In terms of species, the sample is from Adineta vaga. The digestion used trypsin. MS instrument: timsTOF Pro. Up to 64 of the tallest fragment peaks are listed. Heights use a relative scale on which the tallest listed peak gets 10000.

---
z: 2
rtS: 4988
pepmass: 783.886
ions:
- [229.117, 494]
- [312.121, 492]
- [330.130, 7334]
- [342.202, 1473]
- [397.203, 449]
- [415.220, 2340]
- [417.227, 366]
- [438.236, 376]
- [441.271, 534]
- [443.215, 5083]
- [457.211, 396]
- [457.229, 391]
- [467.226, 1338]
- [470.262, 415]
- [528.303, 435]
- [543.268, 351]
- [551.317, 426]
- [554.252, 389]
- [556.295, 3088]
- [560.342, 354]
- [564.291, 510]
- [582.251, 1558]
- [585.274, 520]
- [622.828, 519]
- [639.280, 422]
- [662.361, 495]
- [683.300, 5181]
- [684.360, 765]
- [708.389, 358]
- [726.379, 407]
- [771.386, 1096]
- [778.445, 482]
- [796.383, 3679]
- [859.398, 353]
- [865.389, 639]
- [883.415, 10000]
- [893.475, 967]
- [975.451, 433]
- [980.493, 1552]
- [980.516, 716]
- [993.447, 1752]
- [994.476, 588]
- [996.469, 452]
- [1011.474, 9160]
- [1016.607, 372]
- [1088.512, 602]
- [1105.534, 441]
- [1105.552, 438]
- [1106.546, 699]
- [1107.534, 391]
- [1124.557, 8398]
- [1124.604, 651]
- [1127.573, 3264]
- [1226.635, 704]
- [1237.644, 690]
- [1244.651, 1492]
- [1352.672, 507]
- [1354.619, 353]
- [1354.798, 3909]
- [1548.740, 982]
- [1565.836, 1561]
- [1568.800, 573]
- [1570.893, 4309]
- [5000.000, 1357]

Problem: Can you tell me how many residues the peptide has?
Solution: 13 residues long.

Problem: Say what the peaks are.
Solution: 883.415 = y7, 1011.474 = y8, 1124.557 = y9, 330.130 = b3, 683.300 = y5, 443.215 = b4, 796.383 = y6, 556.295 = b5, 415.220 = a4, 582.251 = y4, 342.202 = internal DIL, 467.226 = y3, 771.386 = b7, 684.360 = b6, 1106.546 = y9-H2O, 1237.644 = y10, 441.271 = internal VDIL, 1352.672 = y11, 229.117 = internal DI, 312.121 = b3-H2O, 528.303 = a5, 470.262 = internal DILQ, 726.379 = y12^2+, 1107.534 = y9-NH3

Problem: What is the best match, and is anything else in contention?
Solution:
* DVDILQSLTDYER: near certain

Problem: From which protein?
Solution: Cyclic nucleotide-binding domain-containing protein (EDS130_LOCUS7042, A0A813VU27, Adineta ricciae), residues 311 to 323 (shared; other genes: 4).

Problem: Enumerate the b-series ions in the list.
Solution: b3, b4, b5, b6 and b7.